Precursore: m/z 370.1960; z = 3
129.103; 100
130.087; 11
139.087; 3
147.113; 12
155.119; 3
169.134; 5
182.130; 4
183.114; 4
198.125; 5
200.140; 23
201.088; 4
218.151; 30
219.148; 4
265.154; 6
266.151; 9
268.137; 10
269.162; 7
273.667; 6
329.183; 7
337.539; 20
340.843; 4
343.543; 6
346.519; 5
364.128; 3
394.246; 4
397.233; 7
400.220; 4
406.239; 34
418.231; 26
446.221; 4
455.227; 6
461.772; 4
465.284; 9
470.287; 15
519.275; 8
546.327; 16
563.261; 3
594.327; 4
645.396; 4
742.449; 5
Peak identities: 147.113 (y1), 218.151 (y2), 418.231 (y4), 546.327 (y5), 273.667 (y5++), 645.396 (y6), 742.449 (y7), 455.227 (y8++), 519.275 (y9++), 346.519 (y9+++), 200.140 (b2), 563.261 (b5), 446.221 (b8++), 129.103 (y1-H2O), 130.087 (y1-NH3), 329.183 (y3-H2O), 400.220 (y4-H2O), 265.154 (y5-NH3++), 406.239 (y8-H3PO4++), 470.287 (y9-H3PO4++), 182.130 (b2-H2O), 183.114 (b2-NH3), 269.162 (b3-H3PO4), 465.284 (b5-H3PO4), 397.233 (b8-H3PO4++), 337.539 (parent-H3PO4+++), 201.088 (AE internal), 364.128 (S(+79.97)PV internal)
Peptide candidates: {"AKS(+79.97)PVKAEAK": 0.90}
Chemical formula: C45H82N13O17P
Error: -2.5 ppm
Explained intensity: 86%
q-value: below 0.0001
Protein: Neurofilament heavy polypeptide (NEFH, P12036)
Protein's organism: Homo sapiens
Order taken from the database: A7-E8

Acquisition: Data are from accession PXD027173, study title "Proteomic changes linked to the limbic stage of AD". The biological material was derived from Homo sapiens. Postmortem brain regions affected in the limbic stage of Alzheimer's disease (Braak III-IV) were compared with control brains by global proteomics, acetylation stoichiometry and phosphoproteomics. The regions are total hippocampus, CA1, entorhinal cortex and perirhinal cortex. Only 7 runs are deposited here, all from Alzheimer's disease tissue, mostly phosphoproteome runs. Sample details: material: brain tissue, perirhinal cortex; clinical group: Alzheimer's disease (Braak stage III-IV); extract: Fe(III)-IMAC phosphopeptide enrichment. Proteolysis: trypsin. Acquisition: HCD on Q Exactive HF.